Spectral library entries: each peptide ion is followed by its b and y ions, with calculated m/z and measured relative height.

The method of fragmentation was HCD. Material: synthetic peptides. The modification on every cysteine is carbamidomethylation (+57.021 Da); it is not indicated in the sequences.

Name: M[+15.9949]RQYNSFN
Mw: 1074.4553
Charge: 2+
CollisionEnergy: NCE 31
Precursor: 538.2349
peakList:
  133.061: 1000  # y1
  280.129: 260  # y2
  298.136: 10  # b4++
  304.144: 50  # b2
  355.158: 150  # b5++
  367.161: 40  # y3
  398.674: 330  # b6++
  432.202: 120  # b3
  595.266: 260  # b4
  709.309: 410  # b5
  796.341: 840  # b6
  943.409: 360  # b7

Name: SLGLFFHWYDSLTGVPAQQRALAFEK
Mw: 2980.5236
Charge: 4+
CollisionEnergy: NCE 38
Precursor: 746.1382
peakList:
  147.113: 360  # y1
  201.123: 590  # b2
  258.145: 910  # b3
  276.155: 190  # y2
  371.229: 70  # b4
  420.235: 60  # y11+++
  423.224: 200  # y3
  494.261: 180  # y4
  545.804: 40  # y9++
  581.322: 180  # y10++
  607.345: 40  # y5
  629.849: 1000  # y11++
  678.382: 40  # y6
  679.383: 40  # y12++
  707.894: 100  # y13++
  758.418: 120  # y14++
  773.062: 10  # y20+++
  802.425: 100  # b7
  834.483: 70  # y7
  858.476: 30  # y16++
  915.989: 10  # y17++
  962.542: 90  # y8
  988.504: 90  # b8
  997.521: 20  # y18++
  1090.600: 100  # y9
  1151.567: 40  # b9
  1152.582: 20  # b20++
  1161.637: 130  # y10
  1258.690: 940  # y11
  1266.594: 70  # b10
  1353.626: 60  # b11
  1357.759: 30  # y12
  1414.780: 80  # y13
  1515.828: 60  # y14

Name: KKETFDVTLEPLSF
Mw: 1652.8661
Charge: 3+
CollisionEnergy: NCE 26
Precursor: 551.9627
peakList:
  129.102: 30  # b2++
  166.086: 840  # y1
  253.118: 1000  # y2
  375.195: 30  # b6++
  424.729: 50  # b7++
  463.255: 120  # y4
  475.253: 30  # b8++
  531.795: 70  # b9++
  596.316: 600  # b10++
  644.843: 530  # b11++
  701.385: 900  # b12++
  744.901: 690  # b13++
  749.383: 20  # b6
  848.451: 50  # b7
  949.499: 20  # b8
  1062.583: 30  # b9
  1191.626: 80  # b10

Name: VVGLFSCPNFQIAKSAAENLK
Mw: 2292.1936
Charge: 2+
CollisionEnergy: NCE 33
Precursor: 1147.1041
peakList:
  147.113: 82  # y1
  199.144: 306  # b2
  256.166: 979  # b3
  260.197: 82  # y2
  369.250: 286  # b4
  374.240: 184  # y3
  503.282: 143  # y4
  516.318: 102  # b5
  574.320: 163  # y5
  645.357: 122  # y6
  717.391: 82  # y13++
  732.389: 490  # y7
  763.381: 102  # b7
  765.917: 286  # y14++
  845.933: 102  # y15++
  860.484: 388  # y8
  931.521: 510  # y9
  962.983: 163  # y17++
  1044.605: 265  # y10
  1048.036: 102  # y19++
  1097.570: 82  # y20++
  1172.663: 184  # y11
  1319.732: 143  # y12
  1433.775: 82  # y13
  1530.828: 1000  # y14
  1690.858: 122  # y15
  1777.890: 286  # y16

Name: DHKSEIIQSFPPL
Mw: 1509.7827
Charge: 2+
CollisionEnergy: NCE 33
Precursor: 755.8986
peakList:
  229.155: 380  # y2
  253.093: 60  # b2
  326.207: 1000  # y3
  381.188: 20  # b3
  468.220: 10  # b4
  473.276: 10  # y4
  597.263: 40  # b5
  710.347: 50  # b6
  823.431: 30  # b7
  951.489: 20  # b8
  1038.521: 20  # b9
  1185.590: 50  # b10

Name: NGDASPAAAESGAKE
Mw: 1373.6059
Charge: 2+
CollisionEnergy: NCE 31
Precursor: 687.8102
peakList:
  148.060: 40  # y1
  172.072: 270  # b2
  276.155: 60  # y2
  287.099: 310  # b3
  358.136: 140  # b4
  404.214: 50  # y4
  445.168: 120  # b5
  465.730: 170  # y10++
  491.246: 130  # y5
  509.246: 40  # y11++
  620.289: 40  # y6
  691.326: 130  # y7
  762.363: 100  # y8
  833.400: 70  # y9
  930.453: 1000  # y10
  1017.485: 290  # y11
  1088.522: 170  # y12
  1203.549: 70  # y13

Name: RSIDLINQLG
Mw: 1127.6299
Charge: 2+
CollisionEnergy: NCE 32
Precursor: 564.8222
peakList:
  189.123: 260  # y2
  317.182: 40  # y3
  349.713: 210  # b6++
  406.735: 230  # b7++
  431.225: 40  # y4
  470.764: 390  # b8++
  472.251: 240  # b4
  527.306: 70  # b9++
  585.336: 880  # b5
  698.420: 1000  # b6
  812.462: 340  # b7
  940.521: 760  # b8